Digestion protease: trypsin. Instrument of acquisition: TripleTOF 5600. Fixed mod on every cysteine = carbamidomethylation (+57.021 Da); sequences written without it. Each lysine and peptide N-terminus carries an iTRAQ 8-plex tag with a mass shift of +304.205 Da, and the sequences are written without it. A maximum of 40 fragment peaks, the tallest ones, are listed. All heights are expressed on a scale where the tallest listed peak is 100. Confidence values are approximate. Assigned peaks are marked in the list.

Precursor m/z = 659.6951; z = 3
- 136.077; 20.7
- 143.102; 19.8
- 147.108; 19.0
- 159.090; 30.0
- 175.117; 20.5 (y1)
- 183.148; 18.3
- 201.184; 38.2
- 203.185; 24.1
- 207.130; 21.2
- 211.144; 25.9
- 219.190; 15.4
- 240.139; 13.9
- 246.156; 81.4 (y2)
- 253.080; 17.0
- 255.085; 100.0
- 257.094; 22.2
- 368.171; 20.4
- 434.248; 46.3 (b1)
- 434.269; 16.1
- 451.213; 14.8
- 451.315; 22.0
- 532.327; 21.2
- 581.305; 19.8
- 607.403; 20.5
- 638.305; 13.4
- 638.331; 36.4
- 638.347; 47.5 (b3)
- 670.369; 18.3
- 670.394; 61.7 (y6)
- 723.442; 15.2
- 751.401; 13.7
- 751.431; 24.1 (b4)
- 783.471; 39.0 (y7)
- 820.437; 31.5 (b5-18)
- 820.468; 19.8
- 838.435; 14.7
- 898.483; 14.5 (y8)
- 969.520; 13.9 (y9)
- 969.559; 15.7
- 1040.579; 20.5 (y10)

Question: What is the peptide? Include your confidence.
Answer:
  EFGISVAADLPLVDAR [near certain]

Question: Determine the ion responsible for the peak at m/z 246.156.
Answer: What appears at m/z 246.156 is y2, namely the last 2 residues (AR), charge 1+.

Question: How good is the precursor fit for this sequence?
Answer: Calculation gives m/z 659.7035, hence an error of -12.7 ppm.

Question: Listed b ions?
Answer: b1, b3 and b4.